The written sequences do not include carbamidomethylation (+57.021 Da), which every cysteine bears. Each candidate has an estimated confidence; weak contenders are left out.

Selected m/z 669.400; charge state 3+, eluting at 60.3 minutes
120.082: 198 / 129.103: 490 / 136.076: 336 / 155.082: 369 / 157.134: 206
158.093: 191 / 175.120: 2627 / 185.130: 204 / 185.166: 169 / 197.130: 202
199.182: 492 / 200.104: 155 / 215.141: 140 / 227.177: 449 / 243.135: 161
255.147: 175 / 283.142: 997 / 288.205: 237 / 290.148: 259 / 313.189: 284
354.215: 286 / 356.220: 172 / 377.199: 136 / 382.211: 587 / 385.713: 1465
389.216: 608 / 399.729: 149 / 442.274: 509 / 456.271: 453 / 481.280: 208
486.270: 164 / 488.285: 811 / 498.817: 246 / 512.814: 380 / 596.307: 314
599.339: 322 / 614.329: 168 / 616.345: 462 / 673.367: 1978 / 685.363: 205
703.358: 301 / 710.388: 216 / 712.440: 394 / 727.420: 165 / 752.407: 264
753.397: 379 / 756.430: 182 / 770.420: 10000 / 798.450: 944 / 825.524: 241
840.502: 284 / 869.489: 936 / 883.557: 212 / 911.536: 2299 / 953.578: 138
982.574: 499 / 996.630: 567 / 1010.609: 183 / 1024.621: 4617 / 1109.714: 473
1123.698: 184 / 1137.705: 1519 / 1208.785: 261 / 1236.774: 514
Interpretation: INTLARELLIVPGQVVDR
Certainty: fairly confident
Runners-up: ITNLARELLIVPGQVVDR - doubtful
Mods: none | Molecular formula: C89H156N26O26 | Theoretical neutral mass: 2005.1684 Da | Explained intensity: 85% | Bond coverage: 11 of 17 | Protein match: Polyunsaturated fatty acid lipoxygenase ALOX15B (ALOX15B, O15296) | Species: Homo sapiens
What each peak is (first sequence): 155.082 (internal PG), 157.134 (internal LA-CO), 158.093 (y(1)-NH3), 175.120 (y(1)), 185.130 (internal LA), 197.130 (internal VP), 199.182 (internal LL-CO), 215.141 (internal TL), 227.177 (internal LL), 243.135 (internal EL), 283.142 (internal PGQ), 290.148 (y(2)), 356.220 (internal ELL), 377.199 (y(7)-NH3++), 382.211 (internal VPGQ), 385.713 (y(7)++), 389.216 (y(3)), 399.729 (b(7)++), 456.271 (b(8)++), 481.280 (internal PGQVV), 488.285 (y(4)), 512.814 (b(9)++), 596.307 (internal PGQVVD), 616.345 (y(5)), 673.367 (y(6)), 752.407 (y(7)-H2O), 753.397 (y(7)-NH3), 770.420 (y(7)), 798.450 (b(7)), 869.489 (y(8)), 911.536 (b(8)), 982.574 (y(9)), 996.630 (a(9)), 1024.621 (b(9)), 1109.714 (a(10)), 1137.705 (b(10)), 1208.785 (a(11)), 1236.774 (b(11))

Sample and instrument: Sample origin: Homo sapiens. Fragmentation by HCD.